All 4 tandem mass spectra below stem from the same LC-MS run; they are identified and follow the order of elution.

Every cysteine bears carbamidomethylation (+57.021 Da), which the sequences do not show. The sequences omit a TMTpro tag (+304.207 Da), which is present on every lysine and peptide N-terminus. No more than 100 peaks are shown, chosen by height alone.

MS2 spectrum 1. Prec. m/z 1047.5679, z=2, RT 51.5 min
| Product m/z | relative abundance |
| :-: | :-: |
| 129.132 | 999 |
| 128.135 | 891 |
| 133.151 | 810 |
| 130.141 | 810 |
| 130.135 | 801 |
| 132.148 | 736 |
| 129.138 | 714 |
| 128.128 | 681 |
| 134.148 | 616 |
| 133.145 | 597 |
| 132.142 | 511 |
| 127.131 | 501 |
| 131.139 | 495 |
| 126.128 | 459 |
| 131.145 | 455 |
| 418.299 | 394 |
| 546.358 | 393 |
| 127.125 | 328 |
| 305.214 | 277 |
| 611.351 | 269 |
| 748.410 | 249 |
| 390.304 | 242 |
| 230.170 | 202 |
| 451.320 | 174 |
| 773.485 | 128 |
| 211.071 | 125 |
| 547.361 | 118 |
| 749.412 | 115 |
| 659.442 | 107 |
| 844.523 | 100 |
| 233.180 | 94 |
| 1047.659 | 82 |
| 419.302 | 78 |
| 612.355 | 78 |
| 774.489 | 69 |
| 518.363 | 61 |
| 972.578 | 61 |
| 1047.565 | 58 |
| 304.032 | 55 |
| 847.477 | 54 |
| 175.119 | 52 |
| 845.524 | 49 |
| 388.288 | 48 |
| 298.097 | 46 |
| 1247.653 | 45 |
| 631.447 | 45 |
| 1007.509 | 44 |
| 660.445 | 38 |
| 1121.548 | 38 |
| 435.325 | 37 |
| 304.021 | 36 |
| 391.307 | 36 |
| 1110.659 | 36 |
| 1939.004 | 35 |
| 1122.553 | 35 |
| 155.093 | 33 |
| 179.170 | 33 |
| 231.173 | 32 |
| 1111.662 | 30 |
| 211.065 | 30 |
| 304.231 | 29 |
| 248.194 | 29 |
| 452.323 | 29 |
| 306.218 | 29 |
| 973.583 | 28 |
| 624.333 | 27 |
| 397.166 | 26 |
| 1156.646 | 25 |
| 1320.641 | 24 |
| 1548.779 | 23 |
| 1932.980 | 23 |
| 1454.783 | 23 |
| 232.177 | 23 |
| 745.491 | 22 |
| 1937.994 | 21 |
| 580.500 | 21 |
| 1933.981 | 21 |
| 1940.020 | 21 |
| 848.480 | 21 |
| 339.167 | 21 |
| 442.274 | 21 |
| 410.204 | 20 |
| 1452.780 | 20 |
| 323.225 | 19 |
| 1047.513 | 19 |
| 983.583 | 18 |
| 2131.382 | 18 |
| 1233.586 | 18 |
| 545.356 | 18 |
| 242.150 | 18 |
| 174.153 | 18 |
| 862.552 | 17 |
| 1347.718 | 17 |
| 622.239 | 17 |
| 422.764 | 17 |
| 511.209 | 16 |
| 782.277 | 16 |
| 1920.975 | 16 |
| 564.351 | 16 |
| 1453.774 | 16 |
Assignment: LQINAQNCVHCK as its M+1 isotope
Probability correct: 99%
Bond coverage: 11 of 11 | From protein: Electron transfer flavoprotein-ubiquinone oxidoreductase, mitochondrial (Etfdh, Q6UPE1) | Species: Rattus norvegicus | Stretches of unproven order: none
Fragment annotation: 129.13 is reporter ion; 128.14 is reporter ion; 133.15 is reporter ion; 130.14 is reporter ion; 130.14 is reporter ion; 132.15 is reporter ion; 129.14 is reporter ion; 128.13 is reporter ion; 134.15 is reporter ion; 133.15 is reporter ion; 132.14 is reporter ion; 127.13 is reporter ion; 131.14 is reporter ion; 126.13 is reporter ion; 131.15 is reporter ion; 418.30 is b1; 546.36 is b2; 127.13 is reporter ion; 305.21 is cleaved tag; 611.35 is y2; 748.41 is y3; 390.30 is a1; 451.32 is y1; 773.49 is b4; 547.36 is b2 M+1; 749.41 is y3 M+1; 659.44 is b3; 844.52 is b5; 419.30 is b1 M+1; 612.36 is y2 M+1; 774.49 is b4 M+1; 518.36 is a2; 972.58 is b6; 847.48 is y4; 845.52 is b5 M+1; 298.10 is internal HC; 631.45 is a3; 1007.51 is y5; 660.45 is b3 M+1; 1121.55 is y6; 391.31 is a1 M+1; 1122.55 is y6 M+1; 452.32 is y1 M+1; 306.22 is cleaved tag M+1; 973.58 is b6 M+1; 397.17 is internal CVH; 1320.64 is y8; 745.49 is a4; 848.48 is y4 M+1; 242.15 is internal QI; 511.21 is internal NCVH

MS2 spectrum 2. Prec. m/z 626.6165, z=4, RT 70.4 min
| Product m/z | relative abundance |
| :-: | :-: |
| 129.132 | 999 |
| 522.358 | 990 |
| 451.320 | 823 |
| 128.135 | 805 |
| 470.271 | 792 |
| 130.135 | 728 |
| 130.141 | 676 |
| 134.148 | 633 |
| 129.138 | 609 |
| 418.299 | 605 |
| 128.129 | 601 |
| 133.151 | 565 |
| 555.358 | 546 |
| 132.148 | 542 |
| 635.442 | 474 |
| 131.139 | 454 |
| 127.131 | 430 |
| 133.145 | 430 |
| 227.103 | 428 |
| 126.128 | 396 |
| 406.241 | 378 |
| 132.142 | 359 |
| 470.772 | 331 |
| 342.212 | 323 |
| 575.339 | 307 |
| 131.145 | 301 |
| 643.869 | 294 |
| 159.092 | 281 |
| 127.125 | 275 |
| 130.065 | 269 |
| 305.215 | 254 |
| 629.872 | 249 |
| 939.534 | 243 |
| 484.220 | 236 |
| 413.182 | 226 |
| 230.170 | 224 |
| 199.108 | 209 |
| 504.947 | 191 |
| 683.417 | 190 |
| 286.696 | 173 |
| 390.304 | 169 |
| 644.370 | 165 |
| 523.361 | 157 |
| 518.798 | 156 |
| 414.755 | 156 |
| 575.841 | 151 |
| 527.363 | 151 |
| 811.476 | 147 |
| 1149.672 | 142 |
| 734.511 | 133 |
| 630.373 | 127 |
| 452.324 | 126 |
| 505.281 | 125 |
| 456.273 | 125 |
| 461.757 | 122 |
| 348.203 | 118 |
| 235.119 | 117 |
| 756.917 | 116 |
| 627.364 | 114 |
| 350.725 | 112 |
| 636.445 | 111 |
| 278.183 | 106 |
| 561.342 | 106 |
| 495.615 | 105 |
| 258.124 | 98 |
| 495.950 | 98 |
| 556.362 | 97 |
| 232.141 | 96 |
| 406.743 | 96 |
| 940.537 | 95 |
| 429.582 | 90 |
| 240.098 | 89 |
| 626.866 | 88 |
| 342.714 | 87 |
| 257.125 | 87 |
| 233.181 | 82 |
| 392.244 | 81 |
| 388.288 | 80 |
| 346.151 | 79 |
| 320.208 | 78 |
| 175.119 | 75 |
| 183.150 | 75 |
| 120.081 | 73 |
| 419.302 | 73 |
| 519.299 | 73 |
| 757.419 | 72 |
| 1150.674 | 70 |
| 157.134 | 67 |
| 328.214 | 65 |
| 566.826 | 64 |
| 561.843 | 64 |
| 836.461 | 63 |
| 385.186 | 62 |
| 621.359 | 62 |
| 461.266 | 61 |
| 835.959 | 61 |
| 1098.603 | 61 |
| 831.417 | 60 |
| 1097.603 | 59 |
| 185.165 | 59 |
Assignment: LHQQQPLHPEWAVLAK
Probability correct: 99%
Bond coverage: 13 of 15 | From protein: Methylmalonyl-CoA mutase, mitochondrial (Mmut, D3ZKG1) | Species: Rattus norvegicus | Stretches of unproven order: P9-E10, W11-A12
Fragment annotation: 129.13 is reporter ion; 522.36 is y2; 451.32 is y1; 128.14 is reporter ion; 470.27 is b5^2+; 130.14 is reporter ion; 130.14 is reporter ion; 134.15 is reporter ion; 129.14 is reporter ion; 418.30 is b1; 128.13 is reporter ion; 133.15 is reporter ion; 555.36 is b2; 132.15 is reporter ion; 635.44 is y3; 131.14 is reporter ion; 127.13 is reporter ion; 133.15 is reporter ion; 227.10 is internal PE; 126.13 is reporter ion; 406.24 is b4^2+; 132.14 is reporter ion; 470.77 is b5^2+ M+1; 342.21 is b3^2+; 575.34 is b7^2+; 131.15 is reporter ion; 643.87 is b8^2+; 159.09 is W immonium; 127.13 is reporter ion; 305.22 is cleaved tag; 939.53 is b5; 484.22 is internal PEWA; 413.18 is internal PEW; 199.11 is internal PE-28; 504.95 is b10^3+; 683.42 is b3; 390.30 is a1; 644.37 is b8^2+ M+1; 523.36 is y2 M+1; 518.80 is b6^2+; 575.84 is b7^2+ M+1; 527.36 is a2; 811.48 is b4; 1149.67 is b7; 734.51 is y4; 452.32 is y1 M+1; 505.28 is b10^3+ M+1; 461.76 is b5-17^2+; 348.20 is internal PLH; 235.12 is internal HP; 756.92 is b10^2+; 636.45 is y3 M+1; 278.18 is b2^2+; 258.12 is internal WA; 556.36 is b2 M+1; 406.74 is b4^2+ M+1; 940.54 is b5 M+1; 429.58 is b8^3+; 342.71 is b3^2+ M+1; 257.13 is internal QQ; 419.30 is b1 M+1; 519.30 is b6^2+ M+1; 757.42 is b10^2+ M+1; 1150.67 is b7 M+1; 566.83 is b7-17^2+; 385.19 is internal QQQ; 461.27 is b5-18^2+

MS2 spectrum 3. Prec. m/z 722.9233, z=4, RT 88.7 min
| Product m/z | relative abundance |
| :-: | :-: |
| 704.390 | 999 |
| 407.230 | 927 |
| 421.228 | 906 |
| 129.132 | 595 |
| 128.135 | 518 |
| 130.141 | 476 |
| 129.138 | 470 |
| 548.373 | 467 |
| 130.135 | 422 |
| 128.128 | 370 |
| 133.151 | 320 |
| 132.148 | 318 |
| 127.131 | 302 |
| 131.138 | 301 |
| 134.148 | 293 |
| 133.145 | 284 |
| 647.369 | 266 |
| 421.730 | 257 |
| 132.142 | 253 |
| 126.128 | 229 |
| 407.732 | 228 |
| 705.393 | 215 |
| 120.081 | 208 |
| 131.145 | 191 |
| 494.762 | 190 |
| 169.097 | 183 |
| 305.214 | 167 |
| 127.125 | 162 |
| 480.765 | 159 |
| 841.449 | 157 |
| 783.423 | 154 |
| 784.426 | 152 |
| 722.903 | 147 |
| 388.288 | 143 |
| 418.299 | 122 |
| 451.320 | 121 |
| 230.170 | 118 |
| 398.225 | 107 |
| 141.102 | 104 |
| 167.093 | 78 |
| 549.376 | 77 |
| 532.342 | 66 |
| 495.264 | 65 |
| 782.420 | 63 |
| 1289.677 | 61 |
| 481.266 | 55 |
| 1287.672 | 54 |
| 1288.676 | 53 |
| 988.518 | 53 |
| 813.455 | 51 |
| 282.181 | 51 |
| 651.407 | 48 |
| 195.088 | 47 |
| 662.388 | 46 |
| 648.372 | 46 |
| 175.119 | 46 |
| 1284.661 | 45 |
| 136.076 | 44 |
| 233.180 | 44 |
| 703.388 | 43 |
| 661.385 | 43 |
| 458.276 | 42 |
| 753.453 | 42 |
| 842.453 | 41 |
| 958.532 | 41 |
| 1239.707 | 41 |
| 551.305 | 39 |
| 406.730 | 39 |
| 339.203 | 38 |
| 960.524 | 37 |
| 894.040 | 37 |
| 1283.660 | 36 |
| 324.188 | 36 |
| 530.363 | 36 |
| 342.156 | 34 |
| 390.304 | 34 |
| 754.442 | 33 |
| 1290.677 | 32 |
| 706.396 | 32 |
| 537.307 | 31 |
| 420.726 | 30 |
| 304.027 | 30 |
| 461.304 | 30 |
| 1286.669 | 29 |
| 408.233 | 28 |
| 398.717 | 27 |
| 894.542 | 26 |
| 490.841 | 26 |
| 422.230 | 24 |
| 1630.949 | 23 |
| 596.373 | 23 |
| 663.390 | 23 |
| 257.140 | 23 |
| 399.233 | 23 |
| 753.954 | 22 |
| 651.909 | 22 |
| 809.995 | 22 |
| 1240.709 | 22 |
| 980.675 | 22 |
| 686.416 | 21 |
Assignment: LNDGHFIPALGFGTYKPK as its M+1 isotope
Probability correct: 99%
Bond coverage: 13 of 17 | Stretches of unproven order: P8-A9, G11-F12, G13-Y15
Fragment annotation: 704.39 is b4; 421.23 is b5^2+; 129.13 is reporter ion; 128.14 is reporter ion; 130.14 is reporter ion; 129.14 is reporter ion; 548.37 is y2; 130.14 is reporter ion; 128.13 is reporter ion; 133.15 is reporter ion; 132.15 is reporter ion; 127.13 is reporter ion; 131.14 is reporter ion; 134.15 is reporter ion; 133.15 is reporter ion; 647.37 is b3; 421.73 is b5^2+ M+1; 132.14 is reporter ion; 126.13 is reporter ion; 705.39 is b4 M+1; 120.08 is F immonium; 131.15 is reporter ion; 494.76 is b6^2+; 169.10 is internal PA; 305.21 is cleaved tag; 127.13 is reporter ion; 841.45 is b5; 418.30 is b1; 451.32 is y1; 141.10 is internal PA-28; 167.09 is internal GH-28; 549.38 is y2 M+1; 532.34 is b2; 495.26 is b6^2+ M+1; 988.52 is b6; 813.46 is a5; 282.18 is internal IPA; 651.41 is y6^2+; 195.09 is internal GH; 648.37 is b3 M+1; 136.08 is Y immonium; 753.45 is y8^2+; 842.45 is b5 M+1; 551.31 is b7^2+; 339.20 is internal PALG; 960.52 is a6; 894.04 is y11^2+; 530.36 is y2-18; 342.16 is internal GHF; 390.30 is a1; 754.44 is internal GTYK; 706.40 is b4 M+2; 894.54 is y11^2+ M+1; 490.84 is y3^2+; 422.23 is b5^2+ M+2; 596.37 is internal YK; 753.95 is y8^2+ M+1; 651.91 is y6^2+ M+1; 810.00 is y9^2+; 980.68 is y3

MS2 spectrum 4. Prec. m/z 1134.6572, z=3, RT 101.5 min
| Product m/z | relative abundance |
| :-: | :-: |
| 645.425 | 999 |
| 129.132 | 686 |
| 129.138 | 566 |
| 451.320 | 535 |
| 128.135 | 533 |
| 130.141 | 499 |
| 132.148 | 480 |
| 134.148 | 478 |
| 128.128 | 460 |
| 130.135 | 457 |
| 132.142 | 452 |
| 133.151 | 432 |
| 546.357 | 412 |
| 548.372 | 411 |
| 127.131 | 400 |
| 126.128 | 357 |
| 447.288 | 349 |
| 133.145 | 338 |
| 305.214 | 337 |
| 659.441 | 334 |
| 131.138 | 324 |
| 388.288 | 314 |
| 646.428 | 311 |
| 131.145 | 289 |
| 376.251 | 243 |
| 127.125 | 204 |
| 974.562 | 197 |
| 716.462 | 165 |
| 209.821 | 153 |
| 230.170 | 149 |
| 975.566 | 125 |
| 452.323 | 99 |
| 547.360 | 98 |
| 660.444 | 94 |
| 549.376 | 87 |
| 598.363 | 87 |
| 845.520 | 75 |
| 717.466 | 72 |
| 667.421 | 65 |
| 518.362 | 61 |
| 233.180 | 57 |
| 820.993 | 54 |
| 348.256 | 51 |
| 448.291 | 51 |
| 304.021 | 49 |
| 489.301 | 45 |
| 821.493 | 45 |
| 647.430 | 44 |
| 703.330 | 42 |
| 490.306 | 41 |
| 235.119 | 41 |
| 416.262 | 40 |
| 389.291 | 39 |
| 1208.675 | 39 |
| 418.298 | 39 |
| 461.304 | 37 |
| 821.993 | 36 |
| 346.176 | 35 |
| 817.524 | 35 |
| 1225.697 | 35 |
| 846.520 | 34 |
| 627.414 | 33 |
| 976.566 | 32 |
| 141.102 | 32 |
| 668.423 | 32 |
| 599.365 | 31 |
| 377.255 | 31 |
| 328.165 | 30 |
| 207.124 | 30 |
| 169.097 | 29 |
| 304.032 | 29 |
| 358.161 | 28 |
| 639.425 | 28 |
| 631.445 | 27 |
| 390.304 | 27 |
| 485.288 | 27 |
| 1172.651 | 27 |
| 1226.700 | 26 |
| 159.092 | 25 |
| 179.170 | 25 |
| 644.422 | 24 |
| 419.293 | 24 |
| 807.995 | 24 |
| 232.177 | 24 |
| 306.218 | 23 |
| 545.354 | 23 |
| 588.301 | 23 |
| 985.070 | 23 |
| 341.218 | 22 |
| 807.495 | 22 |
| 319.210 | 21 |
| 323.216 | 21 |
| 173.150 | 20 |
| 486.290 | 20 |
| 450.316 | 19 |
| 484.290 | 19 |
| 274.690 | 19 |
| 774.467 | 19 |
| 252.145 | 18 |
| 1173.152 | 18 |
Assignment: AAVLWEPHKPFTIEDIEVAPPK as its M+2 isotope
Probability correct: 99%
Bond coverage: 12 of 21 | Stretches of unproven order: P7-H8, P10-V18
Fragment annotation: 645.43 is y3; 129.13 is reporter ion; 129.14 is reporter ion; 451.32 is y1; 128.14 is reporter ion; 130.14 is reporter ion; 132.15 is reporter ion; 134.15 is reporter ion; 128.13 is reporter ion; 130.14 is reporter ion; 132.14 is reporter ion; 133.15 is reporter ion; 546.36 is b3; 548.37 is y2; 127.13 is reporter ion; 126.13 is reporter ion; 447.29 is b2; 133.15 is reporter ion; 305.21 is cleaved tag; 659.44 is b4; 131.14 is reporter ion; 646.43 is y3 M+1; 131.15 is reporter ion; 376.25 is b1; 127.13 is reporter ion; 974.56 is b6; 716.46 is y4; 975.57 is b6 M+1; 452.32 is y1 M+1; 547.36 is b3 M+1; 660.44 is b4 M+1; 549.38 is y2 M+1; 845.52 is b5; 717.47 is y4 M+1; 667.42 is internal PHK; 518.36 is a3; 820.99 is b9^2+; 348.26 is a1; 448.29 is b2 M+1; 821.49 is b9^2+ M+1; 647.43 is y3 M+2; 703.33 is internal PFTIED; 235.12 is internal PH; 1208.68 is b8; 821.99 is b9^2+ M+2; 346.18 is internal PFT; 817.52 is a5; 846.52 is b5 M+1; 627.41 is y3-18; 976.57 is b6 M+2; 141.10 is internal AP-28; 668.42 is internal PHK M+1; 377.26 is b1 M+1; 328.17 is internal PFT-18; 207.12 is internal PH-28; 169.10 is internal AP; 358.16 is internal IED; 631.45 is a4; 159.09 is W immonium; 419.29 is a2; 306.22 is cleaved tag M+1; 588.30 is internal PFTIE; 985.07 is b12-17^2+; 323.22 is y3^2+; 274.69 is y2^2+

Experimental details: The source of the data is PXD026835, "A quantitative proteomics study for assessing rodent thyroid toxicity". Sample source (organism): Rattus norvegicus. Male Wistar rats were fed the direct thyroid toxicant propylthiouracil or the indirect toxicant phenytoin at two doses for 2 or 4 weeks, or 4 weeks plus 2 weeks recovery, with vehicle-diet controls, to study thyroid toxicity by multi-omics. Liver and thyroid proteomes were measured in TMTpro 16-plex mixes, each combining treatment groups, controls and a pooled reference. The runs here are the two fractions of one liver TMT mix. Tissue lysed in RIPA buffer with inhibitors; SP3 digestion with trypsin; TMTpro 16-plex labelling; two fractions; nano-LC (UltiMate 3000, NanoMate ESI) on Q Exactive HF, top-15 data-dependent acquisition. The sample: strain: Wistar (RjHan:WI), male; material: liver; fraction: 1. Proteolytic enzyme: trypsin. Which instrument and fragmentation? Q Exactive HF and HCD.